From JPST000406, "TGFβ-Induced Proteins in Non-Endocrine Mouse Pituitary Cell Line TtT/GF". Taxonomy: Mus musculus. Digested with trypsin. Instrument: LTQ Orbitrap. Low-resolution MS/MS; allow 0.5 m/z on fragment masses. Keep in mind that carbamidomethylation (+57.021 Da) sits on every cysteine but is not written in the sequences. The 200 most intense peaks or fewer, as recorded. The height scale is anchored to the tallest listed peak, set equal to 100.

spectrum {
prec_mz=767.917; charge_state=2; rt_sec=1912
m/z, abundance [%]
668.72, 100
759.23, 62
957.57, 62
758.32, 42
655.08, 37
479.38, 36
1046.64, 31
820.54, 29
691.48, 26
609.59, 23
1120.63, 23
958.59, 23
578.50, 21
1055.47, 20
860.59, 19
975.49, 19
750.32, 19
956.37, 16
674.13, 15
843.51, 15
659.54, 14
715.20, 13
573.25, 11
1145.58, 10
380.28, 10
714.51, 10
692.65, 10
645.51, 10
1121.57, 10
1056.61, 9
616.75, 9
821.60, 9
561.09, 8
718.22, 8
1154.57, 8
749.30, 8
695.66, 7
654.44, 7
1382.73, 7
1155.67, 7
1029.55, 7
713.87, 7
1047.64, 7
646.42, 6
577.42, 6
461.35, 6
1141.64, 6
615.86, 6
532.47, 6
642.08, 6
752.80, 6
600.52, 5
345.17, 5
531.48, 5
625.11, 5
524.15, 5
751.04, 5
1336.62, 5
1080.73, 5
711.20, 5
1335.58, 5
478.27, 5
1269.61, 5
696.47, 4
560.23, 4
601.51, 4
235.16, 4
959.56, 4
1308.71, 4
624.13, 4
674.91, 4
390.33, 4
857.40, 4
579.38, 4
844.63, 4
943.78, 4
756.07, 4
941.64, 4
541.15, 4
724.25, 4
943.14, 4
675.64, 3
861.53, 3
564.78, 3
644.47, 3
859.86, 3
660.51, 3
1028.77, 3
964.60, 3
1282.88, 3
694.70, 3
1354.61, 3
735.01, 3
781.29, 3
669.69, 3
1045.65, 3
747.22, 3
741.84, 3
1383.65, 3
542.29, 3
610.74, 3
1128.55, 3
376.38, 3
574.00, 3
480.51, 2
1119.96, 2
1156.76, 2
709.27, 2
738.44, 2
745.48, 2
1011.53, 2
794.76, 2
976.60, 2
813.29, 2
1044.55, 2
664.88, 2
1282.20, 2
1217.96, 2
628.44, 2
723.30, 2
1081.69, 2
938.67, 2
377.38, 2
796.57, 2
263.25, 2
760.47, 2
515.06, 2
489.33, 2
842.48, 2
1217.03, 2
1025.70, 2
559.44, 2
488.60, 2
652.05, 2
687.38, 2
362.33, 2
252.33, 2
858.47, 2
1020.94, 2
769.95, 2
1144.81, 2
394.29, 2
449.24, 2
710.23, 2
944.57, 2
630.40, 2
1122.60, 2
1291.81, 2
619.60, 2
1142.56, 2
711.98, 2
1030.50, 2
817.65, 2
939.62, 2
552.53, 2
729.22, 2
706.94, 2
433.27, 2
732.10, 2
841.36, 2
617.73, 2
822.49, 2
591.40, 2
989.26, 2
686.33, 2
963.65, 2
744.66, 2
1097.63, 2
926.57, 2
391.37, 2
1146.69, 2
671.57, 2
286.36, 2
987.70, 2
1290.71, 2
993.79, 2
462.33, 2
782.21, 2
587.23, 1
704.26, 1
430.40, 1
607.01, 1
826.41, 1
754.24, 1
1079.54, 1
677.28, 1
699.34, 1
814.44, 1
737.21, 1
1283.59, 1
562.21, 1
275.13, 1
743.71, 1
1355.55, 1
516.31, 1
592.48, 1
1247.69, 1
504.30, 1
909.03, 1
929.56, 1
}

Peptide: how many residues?
Residues: 13.

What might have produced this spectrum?
  LLYVADTNNHQIK[Label:13C(6)], 0.99

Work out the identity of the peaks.
mz,ion
380.28,y6²⁺
390.33,b3
461.35,a4
479.38,y8-H2O²⁺
489.33,b4
531.48,y4
560.23,b5
573.25,y10²⁺
645.51,y5
655.08,y11²⁺
842.48,y7-H2O
843.51,y7-NH3
844.63,y7-NH3 iso1
860.59,y7
861.53,y7 iso1
975.49,y8
1046.64,y9
1047.64,y9 iso1
1141.64,b10
1142.56,b10 iso1
1145.58,y10
1146.69,y10 iso1
1269.61,b11
1308.71,y11
1382.73,b12
1383.65,b12 iso1

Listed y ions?
y4, y5, y6, y7, y8, y9, y10 and y11.

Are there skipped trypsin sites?
No missed cleavages.